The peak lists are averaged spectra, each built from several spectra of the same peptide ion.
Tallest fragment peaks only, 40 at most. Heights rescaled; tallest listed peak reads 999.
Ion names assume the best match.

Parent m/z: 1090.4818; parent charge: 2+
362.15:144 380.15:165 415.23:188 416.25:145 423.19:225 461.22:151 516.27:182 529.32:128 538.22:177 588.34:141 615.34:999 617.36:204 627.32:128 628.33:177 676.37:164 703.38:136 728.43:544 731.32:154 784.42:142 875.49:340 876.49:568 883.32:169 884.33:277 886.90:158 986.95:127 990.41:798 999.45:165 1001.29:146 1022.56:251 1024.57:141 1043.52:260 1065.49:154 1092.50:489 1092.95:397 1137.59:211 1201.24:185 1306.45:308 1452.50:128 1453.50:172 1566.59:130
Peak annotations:
423.19: y3 +M[+15.9949]EK
538.22: y4 +D
883.32: y7 +SEE
1452.50: y11
990.41: y16 2+
516.27: b5
615.34: b6 +V
728.43: b7 +L
875.49: b8 +F
1022.56: b9 +F
1137.59: b10 +D
415.23: PAFV internal
1453.50: y11 13C
Proposed sequence: ISPAFVLFFDC[+57.0215]SEEDM[+15.9949]EK
ID confidence: high
Modified residues: carbamidomethylation on C11 and oxidation on M16; Molecular formula: C97H142N20O33S2

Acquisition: The sample was obtained from Zea mays. Fragmentation = CID.